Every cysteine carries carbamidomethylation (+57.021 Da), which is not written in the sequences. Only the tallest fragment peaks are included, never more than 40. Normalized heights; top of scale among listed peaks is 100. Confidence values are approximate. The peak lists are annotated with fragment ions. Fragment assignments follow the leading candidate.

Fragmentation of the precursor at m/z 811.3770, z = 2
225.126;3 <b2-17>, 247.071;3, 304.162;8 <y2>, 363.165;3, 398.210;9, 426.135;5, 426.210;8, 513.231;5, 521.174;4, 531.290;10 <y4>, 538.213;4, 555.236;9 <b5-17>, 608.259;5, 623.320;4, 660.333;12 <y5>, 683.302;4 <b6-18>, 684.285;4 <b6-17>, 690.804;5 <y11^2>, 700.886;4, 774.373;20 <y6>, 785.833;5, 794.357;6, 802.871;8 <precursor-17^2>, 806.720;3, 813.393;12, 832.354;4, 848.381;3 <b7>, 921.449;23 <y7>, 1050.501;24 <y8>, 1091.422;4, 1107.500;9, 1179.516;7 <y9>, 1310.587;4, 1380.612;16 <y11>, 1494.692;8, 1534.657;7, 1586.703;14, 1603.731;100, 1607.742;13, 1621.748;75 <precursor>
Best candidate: QLSNEEFNENIER (prob. 99%)
Mods: none
Formula: C67H104N20O27
Explained intensity: 49%
Backbone bonds with an ion: 8 of 12
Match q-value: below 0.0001
Protein match: KAP P-loop domain protein (Fjoh_3630, A5FDT3)
Precursor neutral mass: 1620.739 Da

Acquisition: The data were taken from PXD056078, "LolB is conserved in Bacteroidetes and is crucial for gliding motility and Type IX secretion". Sample organism: Flavobacterium johnsoniae. Digestion was done with trypsin. Run on timsTOF Pro.